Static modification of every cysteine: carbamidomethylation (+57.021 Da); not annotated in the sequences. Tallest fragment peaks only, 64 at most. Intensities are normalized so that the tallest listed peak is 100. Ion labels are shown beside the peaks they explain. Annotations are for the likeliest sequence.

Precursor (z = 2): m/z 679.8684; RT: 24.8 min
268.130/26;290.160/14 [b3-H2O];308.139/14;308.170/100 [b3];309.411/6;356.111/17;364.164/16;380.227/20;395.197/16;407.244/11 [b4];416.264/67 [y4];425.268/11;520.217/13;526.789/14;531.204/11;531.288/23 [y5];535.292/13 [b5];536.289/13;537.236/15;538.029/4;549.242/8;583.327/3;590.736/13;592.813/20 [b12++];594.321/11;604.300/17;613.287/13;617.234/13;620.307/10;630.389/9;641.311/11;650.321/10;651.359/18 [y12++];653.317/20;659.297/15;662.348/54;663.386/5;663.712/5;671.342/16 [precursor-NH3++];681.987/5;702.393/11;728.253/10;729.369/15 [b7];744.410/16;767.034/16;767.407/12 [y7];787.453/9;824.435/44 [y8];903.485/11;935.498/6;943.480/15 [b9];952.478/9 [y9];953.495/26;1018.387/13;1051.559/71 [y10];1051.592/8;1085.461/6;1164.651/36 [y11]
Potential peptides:
* GHLVQGHVDGLAR: confident
Modifications: none
Molecular formula: C58H95N21O17
Bonds covered: 10 of 12
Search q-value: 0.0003
Protein: Riboflavin synthase (CCNA_00930, A0A0H3C6P4)
Residues: 95-107
Organism: Caulobacter vibrioides
Specificity: one end was not made by the enzyme
Stretches of unproven order: G10-A12

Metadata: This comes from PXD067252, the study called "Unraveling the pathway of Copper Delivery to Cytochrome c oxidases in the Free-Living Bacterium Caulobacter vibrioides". The sample derives from Caulobacter vibrioides NA1000. The study examines how Caulobacter vibrioides delivers copper to its aa3-type and cbb3-type cytochrome c oxidases, including the roles of the FixI ATPase, the PccA chaperone, CtaG and the outer membrane receptor TccA. Label-free proteomics compared whole-cell proteomes of wild type and Cu-trafficking or oxidase mutants, and of cells grown aerobically or microaerobically in PYE medium. Experimental condition: strain: NA1000; material: whole cells. The enzyme used for digestion was trypsin. Mass spectrometer: timsTOF Pro.